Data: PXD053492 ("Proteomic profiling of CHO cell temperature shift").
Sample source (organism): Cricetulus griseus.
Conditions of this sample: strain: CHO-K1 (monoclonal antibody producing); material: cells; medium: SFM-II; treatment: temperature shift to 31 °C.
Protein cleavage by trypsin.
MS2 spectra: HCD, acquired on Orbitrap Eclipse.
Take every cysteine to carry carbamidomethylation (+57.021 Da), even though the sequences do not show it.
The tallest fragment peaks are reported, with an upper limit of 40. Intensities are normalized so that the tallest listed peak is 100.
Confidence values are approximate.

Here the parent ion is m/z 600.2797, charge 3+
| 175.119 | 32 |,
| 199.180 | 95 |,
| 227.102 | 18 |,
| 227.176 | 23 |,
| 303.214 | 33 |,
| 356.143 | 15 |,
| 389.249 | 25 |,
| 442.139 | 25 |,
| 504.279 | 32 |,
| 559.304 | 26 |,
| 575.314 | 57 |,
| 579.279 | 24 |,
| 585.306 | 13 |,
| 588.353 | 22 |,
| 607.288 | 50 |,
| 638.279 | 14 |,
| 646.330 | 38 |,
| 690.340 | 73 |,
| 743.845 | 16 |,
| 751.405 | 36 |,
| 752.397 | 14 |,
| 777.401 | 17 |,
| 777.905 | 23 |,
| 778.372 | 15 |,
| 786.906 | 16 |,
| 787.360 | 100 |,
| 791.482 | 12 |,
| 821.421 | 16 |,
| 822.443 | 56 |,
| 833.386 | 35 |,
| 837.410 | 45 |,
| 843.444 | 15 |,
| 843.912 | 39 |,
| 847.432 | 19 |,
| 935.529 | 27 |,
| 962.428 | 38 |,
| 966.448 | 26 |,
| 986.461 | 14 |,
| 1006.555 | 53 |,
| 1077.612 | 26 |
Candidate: KFAMEPEEFDADTLR - 99%
Mods: none
Precursor mass error: -3.9 ppm
Intensity explained: 34%
Measured neutral mass: 1797.817 Da
Order not shown by the fragments: K1-E5, P6-E7, T13-L14
Marked peaks:
| 175.119 | 32 | y1,
| 199.180 | 95 | ?,
| 227.102 | 18 | ?,
| 227.176 | 23 | ?,
| 303.214 | 33 | ?,
| 356.143 | 15 | int EPE,
| 389.249 | 25 | y3,
| 442.139 | 25 | ?,
| 504.279 | 32 | y4,
| 559.304 | 26 | ?,
| 575.314 | 57 | y5,
| 579.279 | 24 | ?,
| 585.306 | 13 | ?,
| 588.353 | 22 | ?,
| 607.288 | 50 | b5,
| 638.279 | 14 | ?,
| 646.330 | 38 | ?,
| 690.340 | 73 | y6,
| 743.845 | 16 | ?,
| 751.405 | 36 | ?,
| 752.397 | 14 | ?,
| 777.401 | 17 | ?,
| 777.905 | 23 | ?,
| 778.372 | 15 | ?,
| 786.906 | 16 | ?,
| 787.360 | 100 | ?,
| 791.482 | 12 | ?,
| 821.421 | 16 | ?,
| 822.443 | 56 | ?,
| 833.386 | 35 | b7,
| 837.410 | 45 | y7,
| 843.444 | 15 | ?,
| 843.912 | 39 | ?,
| 847.432 | 19 | ?,
| 935.529 | 27 | ?,
| 962.428 | 38 | b8,
| 966.448 | 26 | y8,
| 986.461 | 14 | ?,
| 1006.555 | 53 | ?,
| 1077.612 | 26 | ?